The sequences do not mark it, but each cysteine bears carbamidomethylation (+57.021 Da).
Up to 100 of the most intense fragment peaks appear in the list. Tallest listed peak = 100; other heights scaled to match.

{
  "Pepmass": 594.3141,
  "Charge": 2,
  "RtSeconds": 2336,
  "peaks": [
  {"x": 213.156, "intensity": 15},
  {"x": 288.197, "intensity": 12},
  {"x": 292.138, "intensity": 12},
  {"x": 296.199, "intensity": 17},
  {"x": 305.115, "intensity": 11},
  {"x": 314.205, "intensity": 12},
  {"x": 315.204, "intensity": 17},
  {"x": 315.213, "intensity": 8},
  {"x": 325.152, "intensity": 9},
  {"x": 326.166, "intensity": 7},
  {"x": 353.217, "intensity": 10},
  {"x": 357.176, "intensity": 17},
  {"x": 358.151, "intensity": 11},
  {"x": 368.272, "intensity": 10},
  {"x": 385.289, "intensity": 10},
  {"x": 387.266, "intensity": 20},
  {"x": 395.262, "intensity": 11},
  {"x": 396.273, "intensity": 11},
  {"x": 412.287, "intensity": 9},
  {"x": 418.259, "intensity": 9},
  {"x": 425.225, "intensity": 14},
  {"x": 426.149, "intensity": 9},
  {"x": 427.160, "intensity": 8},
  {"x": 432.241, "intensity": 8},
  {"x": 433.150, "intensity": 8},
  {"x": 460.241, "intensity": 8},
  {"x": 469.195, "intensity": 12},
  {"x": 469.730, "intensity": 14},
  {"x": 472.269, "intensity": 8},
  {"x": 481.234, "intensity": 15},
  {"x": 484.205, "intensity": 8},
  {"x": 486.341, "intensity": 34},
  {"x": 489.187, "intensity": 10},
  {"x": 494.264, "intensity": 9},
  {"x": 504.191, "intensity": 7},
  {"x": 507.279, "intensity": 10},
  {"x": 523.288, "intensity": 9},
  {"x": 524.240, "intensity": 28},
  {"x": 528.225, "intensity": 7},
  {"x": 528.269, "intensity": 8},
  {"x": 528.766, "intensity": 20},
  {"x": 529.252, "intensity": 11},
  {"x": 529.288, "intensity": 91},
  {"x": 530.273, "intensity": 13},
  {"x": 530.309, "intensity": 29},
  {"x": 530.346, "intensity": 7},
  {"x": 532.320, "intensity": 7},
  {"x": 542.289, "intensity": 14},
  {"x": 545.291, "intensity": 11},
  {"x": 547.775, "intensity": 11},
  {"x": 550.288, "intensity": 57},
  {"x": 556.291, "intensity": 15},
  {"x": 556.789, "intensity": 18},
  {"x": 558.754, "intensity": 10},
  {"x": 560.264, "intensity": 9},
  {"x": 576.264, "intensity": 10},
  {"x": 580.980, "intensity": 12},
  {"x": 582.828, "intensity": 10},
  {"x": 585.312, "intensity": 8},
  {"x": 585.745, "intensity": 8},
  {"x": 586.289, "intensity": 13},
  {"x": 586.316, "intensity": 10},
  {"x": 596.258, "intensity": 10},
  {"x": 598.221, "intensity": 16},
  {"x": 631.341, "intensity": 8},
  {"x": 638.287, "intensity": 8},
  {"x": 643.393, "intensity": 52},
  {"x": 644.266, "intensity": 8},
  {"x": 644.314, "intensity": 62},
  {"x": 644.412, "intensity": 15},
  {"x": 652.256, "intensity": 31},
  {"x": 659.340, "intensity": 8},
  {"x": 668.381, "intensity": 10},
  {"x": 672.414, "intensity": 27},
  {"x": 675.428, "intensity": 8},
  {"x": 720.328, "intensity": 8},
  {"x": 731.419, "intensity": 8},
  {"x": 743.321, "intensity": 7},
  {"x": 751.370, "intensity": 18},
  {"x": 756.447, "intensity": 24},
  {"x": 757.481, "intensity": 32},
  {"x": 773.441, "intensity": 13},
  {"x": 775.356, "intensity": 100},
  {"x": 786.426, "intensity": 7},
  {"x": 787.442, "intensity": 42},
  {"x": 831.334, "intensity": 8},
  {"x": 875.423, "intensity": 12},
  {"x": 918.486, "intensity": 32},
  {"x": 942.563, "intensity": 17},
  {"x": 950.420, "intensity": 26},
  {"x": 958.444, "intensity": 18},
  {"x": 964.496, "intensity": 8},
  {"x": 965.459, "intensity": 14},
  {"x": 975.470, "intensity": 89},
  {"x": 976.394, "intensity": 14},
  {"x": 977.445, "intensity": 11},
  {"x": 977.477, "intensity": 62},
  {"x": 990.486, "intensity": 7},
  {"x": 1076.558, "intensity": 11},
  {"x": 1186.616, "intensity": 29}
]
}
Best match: LVTVMDPAWR [50%]; else IVTVMDPAWR [50%]
I/L variants: identical fragment masses.
Observed mass: 1186.614 Da
Annotated peaks for the leading candidate:
- y6, 775.356
- y4, 529.288
- y8, 975.470
- y5, 644.314
- y9-H2O(2+), 528.766
- y8-NH3, 958.444
- b3-H2O, 296.199
- b2, 213.156
- b3, 314.205
- b4-H2O, 395.262
- y9-NH3(2+), 529.252
- y3, 432.241
- p-H2O(2+), 585.312
- b6, 659.340

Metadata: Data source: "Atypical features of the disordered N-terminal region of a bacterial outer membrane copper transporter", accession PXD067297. Organism of origin: Caulobacter vibrioides NA1000. Sample details: strain: NA1000; medium: PYE. Cleavage enzyme: trypsin. Instrument: timsTOF Pro.